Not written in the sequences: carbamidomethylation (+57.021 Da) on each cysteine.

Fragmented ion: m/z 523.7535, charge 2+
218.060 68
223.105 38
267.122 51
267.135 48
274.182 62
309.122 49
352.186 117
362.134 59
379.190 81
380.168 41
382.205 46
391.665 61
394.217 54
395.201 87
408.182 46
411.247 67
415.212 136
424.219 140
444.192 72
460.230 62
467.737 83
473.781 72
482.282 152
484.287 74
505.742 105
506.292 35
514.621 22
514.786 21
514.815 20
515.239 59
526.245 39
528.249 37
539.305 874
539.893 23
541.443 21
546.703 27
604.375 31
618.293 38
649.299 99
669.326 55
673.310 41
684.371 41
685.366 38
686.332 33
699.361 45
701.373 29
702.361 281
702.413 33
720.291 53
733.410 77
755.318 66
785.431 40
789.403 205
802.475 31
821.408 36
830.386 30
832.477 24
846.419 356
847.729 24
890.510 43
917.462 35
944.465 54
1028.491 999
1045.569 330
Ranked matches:
- EAGSYGAHVR (0.99)
Molecular formula: C44H67N15O15; Theoretical neutral mass: 1045.4941 Da; Explained intensity: 37%; Bonds covered: 8 of 9; Measured neutral mass: 1045.492 Da
Peak identities:
218.060 68 ?
223.105 38 ?
267.122 51 ?
267.135 48 ?
274.182 62 y2
309.122 49 ?
352.186 117 ?
362.134 59 ?
379.190 81 ?
380.168 41 ?
382.205 46 ?
391.665 61 ?
394.217 54 y3-17
395.201 87 y7(2+)
408.182 46 ?
411.247 67 y3
415.212 136 ?
424.219 140 ?
444.192 72 ?
460.230 62 ?
467.737 83 ?
473.781 72 ?
482.282 152 y4
484.287 74 ?
505.742 105 ?
506.292 35 ?
514.621 22 ?
514.786 21 ?
514.815 20 ?
515.239 59 p-17(2+)
526.245 39 ?
528.249 37 ?
539.305 874 y5
539.893 23 ?
541.443 21 ?
546.703 27 ?
604.375 31 ?
618.293 38 ?
649.299 99 ?
669.326 55 ?
673.310 41 ?
684.371 41 ?
685.366 38 ?
686.332 33 ?
699.361 45 ?
701.373 29 ?
702.361 281 y6
702.413 33 ?
720.291 53 ?
733.410 77 ?
755.318 66 b8-18
785.431 40 ?
789.403 205 y7
802.475 31 ?
821.408 36 ?
830.386 30 ?
832.477 24 ?
846.419 356 y8
847.729 24 ?
890.510 43 ?
917.462 35 y9
944.465 54 ?
1028.491 999 ?
1045.569 330 ?

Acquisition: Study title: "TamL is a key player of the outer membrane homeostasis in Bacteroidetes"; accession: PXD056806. In terms of species, the sample is from Flavobacterium johnsoniae. Sample conditions: medium: CYE medium. Cleavage enzyme: trypsin. Note that the instrument was timsTOF Pro.